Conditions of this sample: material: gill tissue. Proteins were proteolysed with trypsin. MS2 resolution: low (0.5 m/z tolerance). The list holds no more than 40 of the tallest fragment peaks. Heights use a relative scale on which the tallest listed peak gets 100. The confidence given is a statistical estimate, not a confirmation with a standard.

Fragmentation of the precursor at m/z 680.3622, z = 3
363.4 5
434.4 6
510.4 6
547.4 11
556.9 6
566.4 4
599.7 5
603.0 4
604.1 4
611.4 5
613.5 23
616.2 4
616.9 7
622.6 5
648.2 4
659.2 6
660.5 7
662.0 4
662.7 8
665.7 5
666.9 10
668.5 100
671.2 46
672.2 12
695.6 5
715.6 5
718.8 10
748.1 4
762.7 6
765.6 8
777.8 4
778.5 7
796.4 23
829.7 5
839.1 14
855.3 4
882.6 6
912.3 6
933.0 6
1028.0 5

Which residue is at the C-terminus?
That is arginine (R).

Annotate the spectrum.
y3 +STR (363.4) | y4 +F (510.4) | y5 +T (611.4) | y6 +G (668.5) | y7 +Q (796.4) | b5 (547.4) | b6 +I (660.5) | b12++ (622.6) | b15++ +QGT (765.6) | b16++ +F (839.1) | b17++ +S (882.6) | y7-H2O (778.5) | b12-H2O++ or y17+++ (613.5)

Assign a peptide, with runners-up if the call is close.
TTTKDIINAATIQGTFSTR
Reliability: very strong, 99%
Close rivals: -